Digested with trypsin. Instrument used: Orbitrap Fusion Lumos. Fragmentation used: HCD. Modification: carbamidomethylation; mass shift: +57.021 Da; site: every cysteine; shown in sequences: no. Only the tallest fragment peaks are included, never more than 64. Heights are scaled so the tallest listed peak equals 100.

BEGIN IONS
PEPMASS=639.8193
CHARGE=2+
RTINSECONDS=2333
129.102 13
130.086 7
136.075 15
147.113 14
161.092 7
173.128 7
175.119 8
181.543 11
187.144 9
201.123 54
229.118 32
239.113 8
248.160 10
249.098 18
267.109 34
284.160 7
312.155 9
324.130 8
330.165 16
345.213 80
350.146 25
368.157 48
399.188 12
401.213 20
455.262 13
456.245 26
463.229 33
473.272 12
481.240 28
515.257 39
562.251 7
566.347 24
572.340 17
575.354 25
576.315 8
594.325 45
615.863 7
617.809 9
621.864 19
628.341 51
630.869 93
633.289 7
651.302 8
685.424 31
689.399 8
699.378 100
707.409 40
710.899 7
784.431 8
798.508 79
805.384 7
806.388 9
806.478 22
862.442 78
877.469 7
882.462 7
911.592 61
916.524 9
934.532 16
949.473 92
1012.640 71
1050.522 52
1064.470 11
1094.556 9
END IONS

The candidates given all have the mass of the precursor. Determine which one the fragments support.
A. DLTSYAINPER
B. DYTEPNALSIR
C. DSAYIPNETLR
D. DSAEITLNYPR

Answer: A
Number of matched b and y ions: 11 for A, 1 for B, 1 for C and 1 for D.

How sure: very high, 99%
Peak assignments: 699.378 = y6; 949.473 = y8; 862.442 = y7; 201.123 = a2; 1050.522 = y9; 628.341 = y5; 515.257 = y4; 229.118 = b2; 401.213 = y3; 330.165 = b3; 136.075 = imm Y; 399.188 = b4-H2O; 312.155 = b3-H2O; 651.302 = b6; 175.119 = y1; 562.251 = b5-H2O; 633.289 = b6-H2O